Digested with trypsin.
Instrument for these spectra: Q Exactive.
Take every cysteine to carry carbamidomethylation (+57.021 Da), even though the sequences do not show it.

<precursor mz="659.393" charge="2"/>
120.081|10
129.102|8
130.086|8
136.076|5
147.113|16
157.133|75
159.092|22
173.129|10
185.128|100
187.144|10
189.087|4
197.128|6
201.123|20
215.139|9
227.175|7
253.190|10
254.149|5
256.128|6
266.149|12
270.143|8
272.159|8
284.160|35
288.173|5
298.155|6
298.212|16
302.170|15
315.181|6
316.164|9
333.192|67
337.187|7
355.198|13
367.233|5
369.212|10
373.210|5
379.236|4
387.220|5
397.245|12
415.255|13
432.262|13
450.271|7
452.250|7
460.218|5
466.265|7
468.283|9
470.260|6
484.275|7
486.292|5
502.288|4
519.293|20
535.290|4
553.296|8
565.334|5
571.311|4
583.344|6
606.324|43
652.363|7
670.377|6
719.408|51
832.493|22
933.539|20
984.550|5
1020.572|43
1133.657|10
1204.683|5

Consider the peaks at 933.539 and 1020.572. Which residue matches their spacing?
Gap of 87.033 observed, consistent with residue mass 87.032 for serine (S).

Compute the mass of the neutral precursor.
With 1.00728 as the proton mass, (m/z − 1.00728) × 2 = 1316.771 Da.

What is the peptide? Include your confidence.
LAISTILSSVWK (0.99)

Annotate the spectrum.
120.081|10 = n/a
129.102|8 = y1-18
130.086|8 = y1-17
136.076|5 = n/a
147.113|16 = y1
157.133|75 = a2
159.092|22 = Imm-W
173.129|10 = internal IS-28
185.128|100 = b2
187.144|10 = internal TI-28
189.087|4 = internal ST
197.128|6 = internal TI-18
201.123|20 = internal IS
215.139|9 = internal TI
227.175|7 = internal IL
253.190|10 = n/a
254.149|5 = internal AIS-18
256.128|6 = n/a
266.149|12 = n/a
270.143|8 = n/a
272.159|8 = internal AIS
284.160|35 = internal IST-18
288.173|5 = n/a
298.155|6 = n/a
298.212|16 = b3
302.170|15 = internal IST
315.181|6 = y2-18
316.164|9 = y2-17
333.192|67 = y2
337.187|7 = n/a
355.198|13 = n/a
367.233|5 = b4-18
369.212|10 = n/a
373.210|5 = internal AIST
379.236|4 = n/a
387.220|5 = n/a
397.245|12 = n/a
415.255|13 = internal ISTI
432.262|13 = y3
450.271|7 = n/a
452.250|7 = n/a
460.218|5 = internal SSVW
466.265|7 = n/a
468.283|9 = b5-18
470.260|6 = n/a
484.275|7 = n/a
486.292|5 = b5
502.288|4 = n/a
519.293|20 = y4
535.290|4 = n/a
553.296|8 = n/a
565.334|5 = n/a
571.311|4 = n/a
583.344|6 = n/a
606.324|43 = y5
652.363|7 = n/a
670.377|6 = n/a
719.408|51 = y6
832.493|22 = y7
933.539|20 = y8
984.550|5 = n/a
1020.572|43 = y9
1133.657|10 = y10
1204.683|5 = y11

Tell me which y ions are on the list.
y1, y2, y3, y4, y5, y6, y7, y8, y9, y10 and y11.

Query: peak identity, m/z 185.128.
m/z 185.128 represents b2, namely the first 2 residues (LA), charge 1+.

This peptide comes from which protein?
Histidine biosynthesis trifunctional protein (his-3, P07685), residues 191 to 202.